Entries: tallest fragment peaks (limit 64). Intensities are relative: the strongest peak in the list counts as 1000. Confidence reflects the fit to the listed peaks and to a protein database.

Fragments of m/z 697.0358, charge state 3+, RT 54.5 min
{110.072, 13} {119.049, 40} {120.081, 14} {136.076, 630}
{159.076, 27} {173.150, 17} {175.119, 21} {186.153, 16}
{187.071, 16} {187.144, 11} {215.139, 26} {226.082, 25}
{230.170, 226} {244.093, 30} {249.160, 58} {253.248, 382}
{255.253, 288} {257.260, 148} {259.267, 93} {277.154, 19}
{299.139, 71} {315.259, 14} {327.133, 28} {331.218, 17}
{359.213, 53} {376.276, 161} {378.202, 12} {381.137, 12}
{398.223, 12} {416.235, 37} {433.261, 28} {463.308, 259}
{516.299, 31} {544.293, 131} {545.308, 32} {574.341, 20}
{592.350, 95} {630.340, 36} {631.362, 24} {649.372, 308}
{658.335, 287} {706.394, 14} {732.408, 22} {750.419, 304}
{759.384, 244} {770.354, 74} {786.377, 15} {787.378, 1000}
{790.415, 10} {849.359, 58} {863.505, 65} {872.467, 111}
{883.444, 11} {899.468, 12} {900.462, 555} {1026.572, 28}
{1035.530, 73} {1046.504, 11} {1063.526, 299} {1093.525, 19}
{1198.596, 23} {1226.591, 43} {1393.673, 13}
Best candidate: no reliable match

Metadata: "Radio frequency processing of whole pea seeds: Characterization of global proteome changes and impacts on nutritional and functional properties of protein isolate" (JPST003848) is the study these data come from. Biological source: Lathyrus oleraceus subsp. oleraceus. Conditions of this sample: material: seed protein isolate. Protein digestion was performed with trypsin. Instrument = Q Exactive.